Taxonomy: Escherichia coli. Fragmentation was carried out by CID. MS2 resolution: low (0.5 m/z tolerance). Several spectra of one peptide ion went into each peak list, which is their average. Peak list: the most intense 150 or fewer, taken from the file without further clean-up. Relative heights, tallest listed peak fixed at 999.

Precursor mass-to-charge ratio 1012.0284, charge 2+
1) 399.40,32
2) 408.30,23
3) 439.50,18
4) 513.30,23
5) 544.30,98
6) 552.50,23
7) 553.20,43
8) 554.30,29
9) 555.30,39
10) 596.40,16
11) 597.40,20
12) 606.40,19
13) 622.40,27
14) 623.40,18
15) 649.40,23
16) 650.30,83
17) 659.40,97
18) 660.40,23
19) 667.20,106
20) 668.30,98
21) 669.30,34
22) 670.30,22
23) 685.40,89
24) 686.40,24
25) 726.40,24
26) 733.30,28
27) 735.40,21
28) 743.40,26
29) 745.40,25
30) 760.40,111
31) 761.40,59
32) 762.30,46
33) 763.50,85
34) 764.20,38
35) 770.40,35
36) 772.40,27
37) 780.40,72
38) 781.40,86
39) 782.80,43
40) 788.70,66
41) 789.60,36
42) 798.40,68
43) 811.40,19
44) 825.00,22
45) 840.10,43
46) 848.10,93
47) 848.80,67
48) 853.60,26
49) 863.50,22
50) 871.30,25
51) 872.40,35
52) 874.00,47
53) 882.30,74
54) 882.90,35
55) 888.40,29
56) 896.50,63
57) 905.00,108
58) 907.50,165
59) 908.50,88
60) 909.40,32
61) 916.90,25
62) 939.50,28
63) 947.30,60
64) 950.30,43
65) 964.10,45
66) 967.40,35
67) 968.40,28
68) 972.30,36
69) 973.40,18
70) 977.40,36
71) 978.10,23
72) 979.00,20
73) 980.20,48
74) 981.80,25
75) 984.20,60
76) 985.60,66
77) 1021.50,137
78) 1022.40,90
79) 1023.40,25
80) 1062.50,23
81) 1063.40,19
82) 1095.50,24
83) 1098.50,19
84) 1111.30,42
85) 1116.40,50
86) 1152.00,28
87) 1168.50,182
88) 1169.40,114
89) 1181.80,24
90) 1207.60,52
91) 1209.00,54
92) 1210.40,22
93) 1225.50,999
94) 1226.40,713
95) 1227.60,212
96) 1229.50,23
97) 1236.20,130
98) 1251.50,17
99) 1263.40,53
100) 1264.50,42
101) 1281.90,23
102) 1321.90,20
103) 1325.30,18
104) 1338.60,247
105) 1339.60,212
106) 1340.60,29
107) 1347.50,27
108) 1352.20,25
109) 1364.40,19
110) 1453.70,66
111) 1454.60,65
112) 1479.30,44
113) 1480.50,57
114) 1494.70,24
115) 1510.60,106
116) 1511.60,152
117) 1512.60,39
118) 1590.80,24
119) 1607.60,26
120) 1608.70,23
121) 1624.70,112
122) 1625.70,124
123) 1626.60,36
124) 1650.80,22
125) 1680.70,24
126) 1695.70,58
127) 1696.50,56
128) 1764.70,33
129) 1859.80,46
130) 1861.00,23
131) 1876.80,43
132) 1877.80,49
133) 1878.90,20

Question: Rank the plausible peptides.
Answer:
1. ITIANGDIGFNFTDGNLIK (very strong)

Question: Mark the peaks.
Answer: 399.40 b4; 513.30 b5; 544.30 y5; 553.20 b6-NH3; 659.40 y6; 660.40 y6 isotope; 667.20 b7-H2O; 685.40 b7; 686.40 b7 isotope; 743.40 y7-NH3; 760.40 y7; 761.40 y7 isotope; 770.40 a8; 780.40 b8-H2O; 781.40 b8-NH3; 798.40 b8; 905.00 y17^2+; 907.50 y8; 908.50 y8 isotope; 1021.50 y9; 1022.40 y9 isotope; 1098.50 b11-H2O; 1116.40 b11; 1168.50 y10; 1169.40 y10 isotope; 1207.60 y11-H2O; 1225.50 y11; 1226.40 y11 isotope; 1338.60 y12; 1339.60 y12 isotope; 1453.70 y13; 1454.60 y13 isotope; 1510.60 y14; 1624.70 y15; 1625.70 y15 isotope; 1650.80 b16; 1695.70 y16; 1696.50 y16 isotope; 1859.80 b18-NH3; 1861.00 b18-NH3 isotope; 1876.80 b18; 1877.80 b18 isotope

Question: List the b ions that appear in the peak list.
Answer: b4, b5, b7, b8, b11, b16 and b18.